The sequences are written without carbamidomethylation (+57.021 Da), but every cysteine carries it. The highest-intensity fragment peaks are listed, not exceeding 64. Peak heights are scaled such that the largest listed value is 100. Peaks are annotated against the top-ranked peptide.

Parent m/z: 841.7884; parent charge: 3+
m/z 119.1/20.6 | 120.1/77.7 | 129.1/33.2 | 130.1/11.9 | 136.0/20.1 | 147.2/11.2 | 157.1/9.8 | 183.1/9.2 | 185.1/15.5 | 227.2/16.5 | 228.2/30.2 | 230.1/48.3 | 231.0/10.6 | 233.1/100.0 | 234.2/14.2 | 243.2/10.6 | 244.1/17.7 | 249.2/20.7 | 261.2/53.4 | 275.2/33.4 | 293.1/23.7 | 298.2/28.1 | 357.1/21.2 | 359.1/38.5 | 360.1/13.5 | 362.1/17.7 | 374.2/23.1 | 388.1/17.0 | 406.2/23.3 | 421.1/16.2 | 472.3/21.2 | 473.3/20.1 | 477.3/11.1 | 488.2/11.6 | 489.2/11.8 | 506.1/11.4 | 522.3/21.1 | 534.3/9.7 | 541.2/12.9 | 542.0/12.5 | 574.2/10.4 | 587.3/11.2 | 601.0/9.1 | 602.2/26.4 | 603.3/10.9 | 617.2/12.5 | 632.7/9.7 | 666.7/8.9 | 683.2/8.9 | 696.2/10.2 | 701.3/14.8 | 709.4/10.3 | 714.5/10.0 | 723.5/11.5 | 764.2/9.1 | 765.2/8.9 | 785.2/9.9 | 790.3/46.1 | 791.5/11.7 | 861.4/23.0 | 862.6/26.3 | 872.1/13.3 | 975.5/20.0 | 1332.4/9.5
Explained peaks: 120.1 immonium F, 129.1 y_1-H2O, 136.0 immonium Y, 147.2 y_1, 233.1 a_2, 261.2 b_2, 275.2 y_2, 362.1 b_3, 374.2 y_3, 472.3 b_4-H2O, 473.3 y_4, 488.2 y_9^2+, 506.1 y_14^3+, 602.2 y_5 or b_5-NH3, 709.4 b_12-H2O^2+, 790.3 y_7, 791.5 y_7 iso1, 861.4 y_8, 862.6 y_16-H2O^2+, 975.5 y_9
ID: LFTQEYILALNELNAGMEVVKK
Estimated confidence: confident
Formula: C115H187N27O34S
Monoisotopic mass: 2522.3454 Da
Error: -0.8 ppm
Bonds covered: 10 of 21
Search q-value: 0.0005
Neutral mass: 2522.343 Da

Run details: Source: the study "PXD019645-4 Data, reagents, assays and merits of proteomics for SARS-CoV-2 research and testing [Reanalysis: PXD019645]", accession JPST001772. Peptides were produced with trypsin as the protease. Analysis was carried out on Orbitrap Fusion Lumos. Fragment tolerance: 0.5 m/z.